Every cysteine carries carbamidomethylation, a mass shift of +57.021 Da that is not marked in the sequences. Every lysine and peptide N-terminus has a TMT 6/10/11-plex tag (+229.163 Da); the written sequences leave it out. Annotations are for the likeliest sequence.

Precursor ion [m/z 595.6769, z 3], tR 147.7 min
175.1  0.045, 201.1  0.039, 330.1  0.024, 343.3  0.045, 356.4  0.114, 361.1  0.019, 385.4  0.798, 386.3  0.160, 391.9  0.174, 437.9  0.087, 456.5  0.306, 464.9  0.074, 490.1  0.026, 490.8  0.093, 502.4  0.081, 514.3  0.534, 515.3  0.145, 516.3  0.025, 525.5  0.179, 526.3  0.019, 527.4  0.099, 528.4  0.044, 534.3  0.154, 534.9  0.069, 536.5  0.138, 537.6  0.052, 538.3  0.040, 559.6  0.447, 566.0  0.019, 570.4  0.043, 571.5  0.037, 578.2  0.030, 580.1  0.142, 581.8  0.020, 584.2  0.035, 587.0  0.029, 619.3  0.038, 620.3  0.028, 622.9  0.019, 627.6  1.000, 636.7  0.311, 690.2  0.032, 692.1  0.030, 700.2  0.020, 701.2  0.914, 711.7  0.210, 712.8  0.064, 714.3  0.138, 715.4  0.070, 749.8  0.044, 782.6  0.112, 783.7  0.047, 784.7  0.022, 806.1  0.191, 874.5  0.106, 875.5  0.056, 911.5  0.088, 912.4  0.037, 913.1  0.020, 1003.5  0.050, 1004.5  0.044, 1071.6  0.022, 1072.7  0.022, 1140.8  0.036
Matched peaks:
- y1, 175.1
- y3, 385.4
- y4, 514.3
- y6, 714.3
- y7, 874.5
- y7^2+, 437.9
- y8, 1003.5
- y8^2+, 502.4
- b1, 343.3
- b3, 527.4
- b5, 711.7
- b5^2+, 356.4
- b6, 782.6
- b6^2+, 391.9
- b7, 911.5
- b8, 1071.6
- b8^2+, 536.5
- b9^2+, 580.1
- b10^2+, 636.7
- b11^2+, 701.2
- b13^2+, 806.1
- b7^2+ or b2, 456.5
- y5 or b10-H2O^2+, 627.6
- y3 M+1, 386.3
- y4 M+1, 515.3
- b3 M+1, 528.4
- b5 M+1, 712.8
- y6 M+1, 715.4
- b6 M+1, 783.7
- y7 M+1, 875.5
- b7 M+1, 912.4
Proposed sequence: LLAALAECSLEPIR (prob. 99%)
Monoisotopic mass: 1784.0069 Da
Backbone bonds with an ion: 10 of 13
Protein match: Uncharacterized protein (PAPYR_5488, A0ABQ8UJX8)
Residues: 61-74
Organism: Paratrimastix pyriformis

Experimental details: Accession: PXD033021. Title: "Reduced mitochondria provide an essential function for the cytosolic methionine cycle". The sample was taken from Paratrimastix pyriformis. Recorded for this sample: material: cells; tmt channels: differential centrifugation subcellular fractions (LOPIT). The sample was digested using trypsin. Run on Orbitrap Fusion, fragmented with CID. Fragments were measured at unit resolution, so match them within 0.5 m/z.